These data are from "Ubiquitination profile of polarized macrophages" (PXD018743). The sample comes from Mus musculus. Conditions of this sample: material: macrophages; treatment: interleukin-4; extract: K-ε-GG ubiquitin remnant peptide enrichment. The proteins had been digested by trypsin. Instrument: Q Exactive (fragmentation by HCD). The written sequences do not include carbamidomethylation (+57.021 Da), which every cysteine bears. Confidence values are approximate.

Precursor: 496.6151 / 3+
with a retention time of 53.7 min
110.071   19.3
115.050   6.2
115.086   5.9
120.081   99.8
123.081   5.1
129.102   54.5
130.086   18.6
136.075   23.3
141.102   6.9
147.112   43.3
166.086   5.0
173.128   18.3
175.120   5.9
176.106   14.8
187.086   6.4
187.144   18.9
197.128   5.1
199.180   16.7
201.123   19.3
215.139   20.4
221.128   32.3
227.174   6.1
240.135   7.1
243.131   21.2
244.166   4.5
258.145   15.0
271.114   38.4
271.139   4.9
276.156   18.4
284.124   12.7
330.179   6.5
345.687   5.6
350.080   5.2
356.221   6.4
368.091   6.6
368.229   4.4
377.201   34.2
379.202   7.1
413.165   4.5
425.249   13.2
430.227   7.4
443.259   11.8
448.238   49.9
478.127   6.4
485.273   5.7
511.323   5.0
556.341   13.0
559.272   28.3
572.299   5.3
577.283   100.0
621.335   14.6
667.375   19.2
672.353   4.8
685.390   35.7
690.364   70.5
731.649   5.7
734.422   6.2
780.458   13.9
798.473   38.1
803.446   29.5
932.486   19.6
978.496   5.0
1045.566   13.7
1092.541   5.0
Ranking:
1. LSK[GG]IELLEATEK [very strong, 99%]
PTMs: a diglycine remnant of ubiquitin on K3
Chemical formula: C65H114N16O23
Monoisotopic mass: 1486.8243 Da
Share of listed intensity explained: 66%
Bonds covered: 10 of 11
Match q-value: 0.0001
Protein's organism: Mus musculus
Observed mass: 1486.823 Da
Order taken from the database: L1-S2
Peak annotations: 129.102 -> y1-H2O+, 130.086 -> y1-NH3+, 147.112 -> y1+, 173.128 -> a2+, 199.180 -> int(LL-CO), 201.123 -> b2+, 215.139 -> int(IE-CO), 227.174 -> int(LL), 243.131 -> int(IE), 258.145 -> y2-H2O+, 276.156 -> y2+, 330.179 -> int(SK[GG]), 345.687 -> y6++, 377.201 -> y3+, 425.249 -> b3-H2O+, 430.227 -> y4-H2O+, 443.259 -> b3+, 448.238 -> y4+, 485.273 -> int(K[GG]IE), 556.341 -> b4+, 559.272 -> y5-H2O+, 572.299 -> int(SK[GG]IE), 577.283 -> y5+, 667.375 -> b5-H2O+, 672.353 -> y6-H2O+, 685.390 -> b5+, 690.364 -> y6+, 780.458 -> b6-H2O+, 798.473 -> b6+, 803.446 -> y7+, 932.486 -> y8+, 1045.566 -> y9+